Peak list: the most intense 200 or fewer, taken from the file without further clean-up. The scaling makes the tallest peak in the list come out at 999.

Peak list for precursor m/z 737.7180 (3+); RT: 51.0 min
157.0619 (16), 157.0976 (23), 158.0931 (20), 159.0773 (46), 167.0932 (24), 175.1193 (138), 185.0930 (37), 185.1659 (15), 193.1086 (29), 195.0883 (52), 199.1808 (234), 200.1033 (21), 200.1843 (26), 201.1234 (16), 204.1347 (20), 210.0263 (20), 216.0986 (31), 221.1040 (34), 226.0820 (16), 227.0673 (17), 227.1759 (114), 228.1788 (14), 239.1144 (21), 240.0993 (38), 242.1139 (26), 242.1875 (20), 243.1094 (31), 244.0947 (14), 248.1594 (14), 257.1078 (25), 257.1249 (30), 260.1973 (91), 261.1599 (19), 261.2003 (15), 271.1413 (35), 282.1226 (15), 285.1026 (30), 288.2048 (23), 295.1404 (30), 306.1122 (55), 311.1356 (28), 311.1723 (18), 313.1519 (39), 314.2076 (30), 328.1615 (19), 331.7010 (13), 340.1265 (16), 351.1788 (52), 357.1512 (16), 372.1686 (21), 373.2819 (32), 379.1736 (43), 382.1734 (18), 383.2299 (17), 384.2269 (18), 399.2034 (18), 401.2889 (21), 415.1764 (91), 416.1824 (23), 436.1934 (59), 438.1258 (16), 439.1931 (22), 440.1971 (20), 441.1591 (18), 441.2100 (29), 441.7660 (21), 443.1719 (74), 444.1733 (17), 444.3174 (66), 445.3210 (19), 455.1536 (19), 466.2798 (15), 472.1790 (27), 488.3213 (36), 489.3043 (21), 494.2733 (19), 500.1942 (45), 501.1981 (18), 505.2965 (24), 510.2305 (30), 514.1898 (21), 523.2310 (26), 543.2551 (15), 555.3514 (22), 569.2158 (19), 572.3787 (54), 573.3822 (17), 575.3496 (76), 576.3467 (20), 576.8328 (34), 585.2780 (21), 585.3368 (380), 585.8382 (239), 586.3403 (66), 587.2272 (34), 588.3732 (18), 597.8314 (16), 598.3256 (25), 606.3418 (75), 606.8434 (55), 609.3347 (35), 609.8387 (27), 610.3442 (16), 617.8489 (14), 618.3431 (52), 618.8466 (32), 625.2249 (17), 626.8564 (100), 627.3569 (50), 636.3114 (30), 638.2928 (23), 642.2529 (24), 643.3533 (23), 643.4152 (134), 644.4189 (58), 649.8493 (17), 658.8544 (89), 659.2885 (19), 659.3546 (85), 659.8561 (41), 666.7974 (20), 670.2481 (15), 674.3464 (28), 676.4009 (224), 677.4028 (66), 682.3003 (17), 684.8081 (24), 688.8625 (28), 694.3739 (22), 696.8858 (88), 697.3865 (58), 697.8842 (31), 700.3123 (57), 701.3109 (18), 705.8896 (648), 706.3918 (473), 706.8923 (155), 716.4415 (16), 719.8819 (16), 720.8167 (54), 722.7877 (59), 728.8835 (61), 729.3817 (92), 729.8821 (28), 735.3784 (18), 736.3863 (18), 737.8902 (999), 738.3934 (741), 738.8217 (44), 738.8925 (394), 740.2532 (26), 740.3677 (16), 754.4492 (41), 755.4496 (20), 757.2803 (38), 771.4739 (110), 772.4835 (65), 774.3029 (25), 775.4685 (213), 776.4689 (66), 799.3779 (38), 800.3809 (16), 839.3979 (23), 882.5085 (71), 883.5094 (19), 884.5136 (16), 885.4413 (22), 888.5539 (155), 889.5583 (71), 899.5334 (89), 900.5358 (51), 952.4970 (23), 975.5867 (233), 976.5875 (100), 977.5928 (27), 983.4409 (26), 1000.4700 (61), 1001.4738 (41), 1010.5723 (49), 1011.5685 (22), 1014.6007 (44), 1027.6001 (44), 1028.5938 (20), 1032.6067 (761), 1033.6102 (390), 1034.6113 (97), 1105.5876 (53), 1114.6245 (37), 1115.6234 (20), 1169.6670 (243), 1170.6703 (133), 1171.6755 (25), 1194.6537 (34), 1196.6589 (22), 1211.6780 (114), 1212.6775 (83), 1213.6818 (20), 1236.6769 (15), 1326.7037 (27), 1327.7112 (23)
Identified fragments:
260.1973: y2 +LK
373.2819: y3 +I
444.3174: y4 +A
572.3787: y5 +Q
643.4152: y6 +A
771.4739: y7 +Q
899.5334: y8 +Q
1027.6001: y9 +Q
1114.6245: y10 +S
1211.6780: y11 +P
606.3418: y11^2
1326.7037: y12 +D
227.1759: b2 +II
314.2076: b3 +S
885.4413: b8
1000.4700: b9 +D
242.1875: y2-18
555.3514: y5-17
754.4492: y7-17
882.5085: y8-17
1010.5723: y9-17
1194.6537: y11-17
597.8314: y11-17^2
383.2299: b4-18
983.4409: b9-17
199.1808: a2
271.1413: int. AQA
295.1404: int. PSQ-18
313.1519: int. PSQ
328.1615: int. QQA
357.1512: int. QNN
384.2269: int. AQAI
441.2100: int. PSQQ
472.1790: int. NNQD
200.1843: a2 13C
228.1788: b2 13C
261.2003: y2 13C
445.3210: y4 13C
573.3822: y5 13C
606.8434: y11^2 13C
644.4189: y6 13C
755.4496: y7-17 13C
772.4835: y7 13C
883.5094: y8-17 13C
884.5136: y8-17 13C2
900.5358: y8 13C
1001.4738: b9 13C
1011.5685: y9-17 13C
1115.6234: y10 13C
1212.6775: y11 13C
1213.6818: y11 13C2
1327.7112: y12 13C
Peptide matches:
1) IISSQNNQDPSQQQAQAILK (0.99)
Calculated monoisotopic mass: 2210.1291 Da; Error: +1.4 ppm; Share of listed intensity explained: 18%; Backbone bonds with an ion: 13 of 19; Protein match: Inner membrane ALBINO3-like protein 2, chloroplastic (ALB3.2, Q8LKI3); Protein positions: 254-273; Protein's organism: Chlamydomonas reinhardtii; Neutral mass: 2210.132 Da; Residues the ladder does not order: S4-Q8, L19-K20

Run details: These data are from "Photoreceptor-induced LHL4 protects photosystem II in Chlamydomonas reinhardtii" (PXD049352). The sample under study is from Chlamydomonas reinhardtii. The study examines how the LHC-like protein LHL4, induced by UV-B and blue light photoreceptor signalling in Chlamydomonas reinhardtii, protects photosystem II under light stress. Crosslinking mass spectrometry was applied to LHL4-containing blue native gel bands from thylakoids to map its interaction with monomeric photosystem II core complexes. Proteins were proteolysed with trypsin. Recorded on Orbitrap Exploris 480.